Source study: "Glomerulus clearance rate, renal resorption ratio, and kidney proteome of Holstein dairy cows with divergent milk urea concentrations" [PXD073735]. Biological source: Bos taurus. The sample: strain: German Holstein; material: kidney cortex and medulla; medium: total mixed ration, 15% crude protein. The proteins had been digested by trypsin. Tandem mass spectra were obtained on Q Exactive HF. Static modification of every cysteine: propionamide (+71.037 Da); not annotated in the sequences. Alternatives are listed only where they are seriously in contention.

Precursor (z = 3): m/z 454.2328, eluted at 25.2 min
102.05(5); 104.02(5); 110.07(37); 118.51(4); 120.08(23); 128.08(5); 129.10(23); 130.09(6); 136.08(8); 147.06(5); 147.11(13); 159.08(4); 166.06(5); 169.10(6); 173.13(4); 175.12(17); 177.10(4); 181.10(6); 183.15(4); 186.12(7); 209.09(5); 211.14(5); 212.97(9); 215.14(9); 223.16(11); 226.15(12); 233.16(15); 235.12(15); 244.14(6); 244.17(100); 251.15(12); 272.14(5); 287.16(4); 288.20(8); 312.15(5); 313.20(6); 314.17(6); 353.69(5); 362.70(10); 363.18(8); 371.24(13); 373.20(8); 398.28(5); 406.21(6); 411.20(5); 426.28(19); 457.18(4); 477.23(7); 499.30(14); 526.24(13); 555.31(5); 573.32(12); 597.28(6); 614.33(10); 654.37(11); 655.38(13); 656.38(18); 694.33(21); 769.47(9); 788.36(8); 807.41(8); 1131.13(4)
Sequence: RVGLM(ox)CDGAPVR, 0.99
Modified residues: oxidation on M5
Elemental formula: C55H97N19O17S2
Calculated monoisotopic mass: 1359.6751 Da
Precursor error: +1.1 ppm
Bond coverage: 7 of 11
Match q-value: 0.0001
From protein: Aminomethyltransferase, mitochondrial (AMT, P25285)
Residues: 314-325
Organism: Bos taurus
Stretches of unproven order: R1-G3, G8-A9, P10-V11
Fragment assignments: 120.08 (b2-NH3++), 426.28 (b4), 175.12 (y1), 499.30 (y5), 371.24 (y3), 573.32 (b5), 614.33 (y6), 788.36 (y7), 186.12 (y3++), 313.20 (b3), 398.28 (a4), 555.31 (b5-H2O), 287.16 (b5++)